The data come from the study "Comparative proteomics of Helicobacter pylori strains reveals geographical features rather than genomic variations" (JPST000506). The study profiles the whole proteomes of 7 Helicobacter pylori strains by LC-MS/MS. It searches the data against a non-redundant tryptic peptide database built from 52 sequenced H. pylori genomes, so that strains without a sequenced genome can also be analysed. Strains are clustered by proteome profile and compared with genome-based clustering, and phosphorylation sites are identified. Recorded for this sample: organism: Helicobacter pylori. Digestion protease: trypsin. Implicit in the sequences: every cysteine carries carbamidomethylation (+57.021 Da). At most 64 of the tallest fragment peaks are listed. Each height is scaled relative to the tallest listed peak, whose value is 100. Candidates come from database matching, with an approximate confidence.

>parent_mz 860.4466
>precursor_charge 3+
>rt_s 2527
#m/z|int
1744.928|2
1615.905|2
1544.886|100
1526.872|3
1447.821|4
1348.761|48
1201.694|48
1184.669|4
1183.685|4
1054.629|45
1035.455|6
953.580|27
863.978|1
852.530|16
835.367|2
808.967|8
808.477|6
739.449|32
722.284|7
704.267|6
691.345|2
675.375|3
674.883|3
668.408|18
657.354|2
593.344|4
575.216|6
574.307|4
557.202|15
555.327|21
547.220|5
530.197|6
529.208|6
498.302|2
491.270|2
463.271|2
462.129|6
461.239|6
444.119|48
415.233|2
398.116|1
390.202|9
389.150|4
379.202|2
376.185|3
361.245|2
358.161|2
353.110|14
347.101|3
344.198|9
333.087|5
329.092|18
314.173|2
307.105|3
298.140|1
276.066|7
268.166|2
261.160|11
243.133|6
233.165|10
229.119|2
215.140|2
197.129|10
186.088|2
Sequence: EGCDLFIEAPVFFTTIALGHTIK (near certain)
Chemical formula: C120H183N27O34S
Calculated monoisotopic mass: 2578.3141 Da
Precursor error: +1.5 ppm
Matched intensity: 92%
Cleavages seen: 18 of 22
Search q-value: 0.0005
Observed mass: 2578.318 Da
Order not fixed by the main ion series: E1-C3, T21-K23
Ion assignments: 197.129 -> int. PV | 215.140 -> int. TI | 229.119 -> int. DL | 233.165 -> int. LF-CO | 243.133 -> int. IE | 261.160 -> int. LF | 268.166 -> int. APV | 276.066 -> int. CD | 298.140 -> int. EAP | 314.173 -> int. IEA | 329.092 -> b3-H2O | 333.087 -> int. GCD | 344.198 -> int. PVF | 347.101 -> b3 | 361.245 -> y3 | 376.185 -> int. DLF | 389.150 -> int. CDL | 390.202 -> int. FIE | 415.233 -> int. APVF | 444.119 -> b4-H2O | 461.239 -> int. FIEA | 462.129 -> b4 | 491.270 -> int. PVFF | 498.302 -> y4 | 547.220 -> a5 | 555.327 -> y5 | 557.202 -> b5-H2O | 575.216 -> b5 | 668.408 -> y6 | 674.883 -> y12++ | 675.375 -> y12++ iso1 | 704.267 -> b6-H2O | 722.284 -> b6 | 739.449 -> y7 | 808.477 -> y15++ | 808.967 -> y15++ iso1 | 835.367 -> b7 | 852.530 -> y8 | 863.978 -> y16-H2O++ | 953.580 -> y9 | 1035.455 -> b9 | 1054.629 -> y10 | 1183.685 -> y11-H2O | 1184.669 -> y11-NH3 | 1201.694 -> y11 | 1348.761 -> y12 | 1447.821 -> y13 | 1526.872 -> y14-H2O | 1544.886 -> y14 | 1615.905 -> y15